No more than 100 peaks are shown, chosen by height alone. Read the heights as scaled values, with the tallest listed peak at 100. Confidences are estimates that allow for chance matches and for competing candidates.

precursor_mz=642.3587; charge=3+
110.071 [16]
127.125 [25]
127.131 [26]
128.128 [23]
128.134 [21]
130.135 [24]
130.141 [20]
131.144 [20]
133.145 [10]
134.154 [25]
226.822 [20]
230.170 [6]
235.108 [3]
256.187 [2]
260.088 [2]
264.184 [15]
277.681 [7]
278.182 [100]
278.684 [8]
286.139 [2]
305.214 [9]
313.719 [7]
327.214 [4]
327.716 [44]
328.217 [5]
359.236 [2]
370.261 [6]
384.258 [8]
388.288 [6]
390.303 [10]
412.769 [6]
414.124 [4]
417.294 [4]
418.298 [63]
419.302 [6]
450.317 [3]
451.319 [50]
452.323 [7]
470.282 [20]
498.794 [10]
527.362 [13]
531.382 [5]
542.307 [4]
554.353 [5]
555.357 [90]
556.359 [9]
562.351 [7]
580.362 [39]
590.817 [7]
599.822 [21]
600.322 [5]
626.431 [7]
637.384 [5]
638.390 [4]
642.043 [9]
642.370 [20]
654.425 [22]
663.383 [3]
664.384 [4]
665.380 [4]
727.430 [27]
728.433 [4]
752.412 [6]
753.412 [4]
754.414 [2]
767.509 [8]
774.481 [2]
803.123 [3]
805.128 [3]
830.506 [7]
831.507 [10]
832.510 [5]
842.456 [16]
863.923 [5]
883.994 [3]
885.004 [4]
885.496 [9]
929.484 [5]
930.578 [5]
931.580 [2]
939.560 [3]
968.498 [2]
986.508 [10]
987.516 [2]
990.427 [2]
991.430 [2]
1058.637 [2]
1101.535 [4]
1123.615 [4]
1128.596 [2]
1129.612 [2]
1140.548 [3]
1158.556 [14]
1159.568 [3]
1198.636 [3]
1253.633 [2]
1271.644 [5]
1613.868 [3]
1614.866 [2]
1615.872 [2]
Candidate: [TMTpro]-LHVLGDGSDFEK[TMTpro] (prob. 99%)
Modified residues: a TMTpro tag on the N-terminus and a TMTpro tag on K12 | Chemical formula: C74[13C]14H139N17[15N]4O26 | Theoretical neutral mass: 1924.0551 Da | Precursor error: -0.4 ppm | Matched intensity: 79% | Bonds covered: 11 of 11 | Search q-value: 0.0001 | Measured neutral mass: 1924.054 Da | Residues the ladder does not order: none
Peak assignments:
- 110.071: imm H
- 127.125: tag reporter
- 127.131: tag reporter
- 128.128: tag reporter
- 128.134: tag reporter
- 130.135: tag reporter
- 130.141: tag reporter
- 131.144: tag reporter
- 133.145: tag reporter
- 134.154: tag reporter
- 260.088: int DGS
- 278.182: b2(2+)
- 278.684: b2(2+)+i
- 286.139: int LGD
- 305.214: intact tag
- 327.716: b3(2+)
- 328.217: b3(2+)+i
- 384.258: b4(2+)
- 390.303: a1
- 412.769: b5(2+)
- 418.298: b1
- 419.302: b1+i
- 451.319: y1
- 452.323: y1+i
- 470.282: b6(2+)
- 498.794: b7(2+)
- 527.362: a2
- 542.307: b8(2+)
- 555.357: b2
- 556.359: b2+i
- 562.351: y2-H2O
- 580.362: y2
- 590.817: b9-H2O(2+)
- 599.822: b9(2+)
- 600.322: b9(2+)+i
- 626.431: a3
- 654.425: b3
- 727.430: y3
- 728.433: y3+i
- 767.509: b4
- 842.456: y4
- 929.484: y5
- 939.560: b6
- 968.498: y6-H2O
- 986.508: y6
- 987.516: y6+i
- 1101.535: y7
- 1140.548: y8-H2O
- 1158.556: y8
- 1159.568: y8+i
- 1198.636: b9
- 1253.633: y9-H2O
- 1271.644: y9

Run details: The protease used was trypsin. The instrument was Orbitrap Fusion Lumos.